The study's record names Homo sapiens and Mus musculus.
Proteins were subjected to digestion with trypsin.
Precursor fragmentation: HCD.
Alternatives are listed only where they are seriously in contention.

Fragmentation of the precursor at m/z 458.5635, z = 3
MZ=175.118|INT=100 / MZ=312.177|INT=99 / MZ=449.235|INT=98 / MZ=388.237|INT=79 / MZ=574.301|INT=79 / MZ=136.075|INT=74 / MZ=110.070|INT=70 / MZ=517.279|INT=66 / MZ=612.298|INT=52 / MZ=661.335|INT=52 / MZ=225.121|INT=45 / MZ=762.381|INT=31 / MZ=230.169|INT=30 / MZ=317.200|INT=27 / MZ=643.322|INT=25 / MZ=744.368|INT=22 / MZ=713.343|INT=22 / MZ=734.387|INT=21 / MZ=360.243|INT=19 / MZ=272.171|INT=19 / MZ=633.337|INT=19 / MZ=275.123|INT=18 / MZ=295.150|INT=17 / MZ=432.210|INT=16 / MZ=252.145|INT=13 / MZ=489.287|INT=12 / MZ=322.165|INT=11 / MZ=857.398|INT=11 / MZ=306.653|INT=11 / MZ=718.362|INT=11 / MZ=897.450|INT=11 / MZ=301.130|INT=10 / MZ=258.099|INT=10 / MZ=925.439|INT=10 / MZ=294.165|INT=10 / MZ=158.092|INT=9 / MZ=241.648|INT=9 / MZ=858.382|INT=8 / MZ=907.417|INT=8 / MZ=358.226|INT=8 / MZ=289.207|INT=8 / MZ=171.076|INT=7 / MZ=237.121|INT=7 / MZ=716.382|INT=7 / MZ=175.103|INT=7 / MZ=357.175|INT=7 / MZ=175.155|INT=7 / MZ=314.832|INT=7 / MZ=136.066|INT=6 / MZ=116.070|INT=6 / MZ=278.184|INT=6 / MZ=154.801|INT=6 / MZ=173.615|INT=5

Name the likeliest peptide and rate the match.
(+229.16)-SAEGSTYHHR (0.99)

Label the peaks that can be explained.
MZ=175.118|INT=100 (y1) / MZ=312.177|INT=99 (y2) / MZ=449.235|INT=98 (y3) / MZ=388.237|INT=79 (b2) / MZ=574.301|INT=79 (b4) / MZ=136.075|INT=74 (Y immonium) / MZ=110.070|INT=70 (H immonium) / MZ=517.279|INT=66 (b3) / MZ=612.298|INT=52 (y4) / MZ=661.335|INT=52 (b5) / MZ=225.121|INT=45 (y3(2+)) / MZ=762.381|INT=31 (b6) / MZ=230.169|INT=30 (whole tag) / MZ=317.200|INT=27 (b1) / MZ=643.322|INT=25 (b5-18) / MZ=744.368|INT=22 (b6-18) / MZ=713.343|INT=22 (y5) / MZ=734.387|INT=21 (a6) / MZ=360.243|INT=19 (a2) / MZ=272.171|INT=19 (n/a) / MZ=633.337|INT=19 (a5) / MZ=275.123|INT=18 (HH internal) / MZ=295.150|INT=17 (y2-17) / MZ=432.210|INT=16 (y3-17) / MZ=252.145|INT=13 (n/a) / MZ=489.287|INT=12 (a3) / MZ=322.165|INT=11 (n/a) / MZ=857.398|INT=11 (y7) / MZ=306.653|INT=11 (y4(2+)) / MZ=718.362|INT=11 (n/a) / MZ=897.450|INT=11 (a7) / MZ=301.130|INT=10 (YH internal) / MZ=258.099|INT=10 (n/a) / MZ=925.439|INT=10 (b7) / MZ=294.165|INT=10 (y2-18) / MZ=158.092|INT=9 (y1-17) / MZ=241.648|INT=9 (n/a) / MZ=858.382|INT=8 (n/a) / MZ=907.417|INT=8 (n/a) / MZ=358.226|INT=8 (n/a) / MZ=289.207|INT=8 (a1) / MZ=171.076|INT=7 (n/a) / MZ=237.121|INT=7 (n/a) / MZ=716.382|INT=7 (n/a) / MZ=175.103|INT=7 (n/a) / MZ=357.175|INT=7 (y5(2+)) / MZ=175.155|INT=7 (n/a) / MZ=314.832|INT=7 (n/a) / MZ=136.066|INT=6 (n/a) / MZ=116.070|INT=6 (n/a) / MZ=278.184|INT=6 (n/a) / MZ=154.801|INT=6 (n/a) / MZ=173.615|INT=5 (n/a)